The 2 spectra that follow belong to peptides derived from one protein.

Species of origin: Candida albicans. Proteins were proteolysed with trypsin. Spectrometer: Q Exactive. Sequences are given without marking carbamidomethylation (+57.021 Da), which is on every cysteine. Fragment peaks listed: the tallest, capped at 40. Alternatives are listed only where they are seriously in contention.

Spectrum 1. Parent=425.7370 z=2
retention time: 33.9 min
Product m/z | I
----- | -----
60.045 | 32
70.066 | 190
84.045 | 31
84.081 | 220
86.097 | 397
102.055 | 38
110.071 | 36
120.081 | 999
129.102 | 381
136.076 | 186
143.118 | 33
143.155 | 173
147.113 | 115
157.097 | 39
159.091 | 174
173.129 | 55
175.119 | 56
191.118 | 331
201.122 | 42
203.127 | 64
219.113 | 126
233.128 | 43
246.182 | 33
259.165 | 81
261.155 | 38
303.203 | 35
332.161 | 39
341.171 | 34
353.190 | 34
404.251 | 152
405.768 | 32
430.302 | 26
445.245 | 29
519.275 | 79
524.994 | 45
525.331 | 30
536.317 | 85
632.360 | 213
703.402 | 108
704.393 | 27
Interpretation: FALDTGVK
Reliability: 99%
Labelled peaks:
y_1 147.113
y_2 246.182
y_3 303.203
y_4 404.251
y_5 519.275
y_6 632.360
y_7 703.402
b_2 219.113
y_1-H2O 129.102
a_2 191.118
int(GV) 157.097
imm(K-NH3) 84.081
imm(L/I) 86.097
imm(F) 120.081

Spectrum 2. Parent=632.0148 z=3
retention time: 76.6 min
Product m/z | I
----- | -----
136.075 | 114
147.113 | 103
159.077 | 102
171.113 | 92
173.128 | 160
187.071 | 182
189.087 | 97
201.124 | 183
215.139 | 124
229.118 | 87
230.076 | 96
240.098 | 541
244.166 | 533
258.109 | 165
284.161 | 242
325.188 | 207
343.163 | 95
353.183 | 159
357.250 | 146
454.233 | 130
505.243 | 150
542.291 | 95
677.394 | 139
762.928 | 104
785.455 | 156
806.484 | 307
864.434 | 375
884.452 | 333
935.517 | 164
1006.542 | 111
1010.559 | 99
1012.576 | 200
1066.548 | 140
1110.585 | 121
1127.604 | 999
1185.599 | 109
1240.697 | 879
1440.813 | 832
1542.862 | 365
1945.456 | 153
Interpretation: [-17.0265]-QQITSIIDNLNKADLPK
Reliability: 99%
Labelled peaks:
y_1 147.113
y_2 244.166
y_3 357.250
y_7 785.455
y_9 1012.576
y_10 1127.604
y_11 1240.697
y_12^2 677.394
y_13 1440.813
b_2 240.098
b_3 353.183
b_4 454.233
y_10-NH3 1110.585
y_14-NH3^2 762.928
b_8-H2O 864.434
a_3 325.188
int(AD-CO) 159.077
int(SI-CO) 173.128
int(AD) 187.071
int(TS) 189.087
int(SI) 201.124
int(IT) 215.139
int(ID) 229.118
int(DN) 230.076
int(IDN) 343.163

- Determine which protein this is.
  Triosephosphate isomerase (TPI1, Q9P940).

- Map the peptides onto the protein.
  QQITSIIDNLNKADLPK (18-34), FALDTGVK (115-122).

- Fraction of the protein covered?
  They cover 10% of the protein, 25 of its 248 residues.